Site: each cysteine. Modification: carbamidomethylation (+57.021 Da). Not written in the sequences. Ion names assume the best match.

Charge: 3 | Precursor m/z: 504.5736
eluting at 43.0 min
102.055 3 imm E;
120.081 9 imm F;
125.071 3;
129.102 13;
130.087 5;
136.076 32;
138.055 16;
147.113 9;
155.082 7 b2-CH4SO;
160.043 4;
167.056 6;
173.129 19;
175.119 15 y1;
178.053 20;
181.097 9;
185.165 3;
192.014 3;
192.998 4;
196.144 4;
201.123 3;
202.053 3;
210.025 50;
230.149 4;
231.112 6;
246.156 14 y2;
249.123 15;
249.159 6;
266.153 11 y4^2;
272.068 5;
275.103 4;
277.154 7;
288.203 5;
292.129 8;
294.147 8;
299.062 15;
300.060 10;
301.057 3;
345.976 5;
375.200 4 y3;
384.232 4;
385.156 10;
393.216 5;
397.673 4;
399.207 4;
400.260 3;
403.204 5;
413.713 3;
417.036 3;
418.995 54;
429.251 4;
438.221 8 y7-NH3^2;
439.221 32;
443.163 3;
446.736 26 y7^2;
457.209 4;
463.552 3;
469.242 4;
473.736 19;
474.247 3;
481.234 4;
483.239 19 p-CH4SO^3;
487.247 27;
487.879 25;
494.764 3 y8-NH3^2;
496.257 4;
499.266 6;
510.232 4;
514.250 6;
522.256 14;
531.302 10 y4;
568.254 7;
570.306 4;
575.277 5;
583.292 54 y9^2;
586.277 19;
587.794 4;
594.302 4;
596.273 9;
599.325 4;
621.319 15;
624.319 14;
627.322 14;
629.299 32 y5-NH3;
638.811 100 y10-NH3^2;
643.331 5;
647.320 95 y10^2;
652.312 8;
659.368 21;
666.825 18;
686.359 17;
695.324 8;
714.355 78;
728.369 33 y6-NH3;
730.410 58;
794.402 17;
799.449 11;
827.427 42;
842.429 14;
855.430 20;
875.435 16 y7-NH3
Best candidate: AM(ox)QCLFVDREAR (99%)
Modified residues: oxidation on M2; Calculated mass: 1510.7021 Da; Share of listed intensity explained: 32%; Bond coverage: 7 of 11; Protein's organism: Chlamydomonas reinhardtii; Residues whose order the peaks leave open: A1-M2, C4-L5, F6-D8

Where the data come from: Species: Chlamydomonas reinhardtii. Sample conditions: material: isolated lipid droplets; treatment: nitrogen starvation; genotype: abhd1-1 knockout. The protease used was trypsin. Instrument used: Q Exactive HF.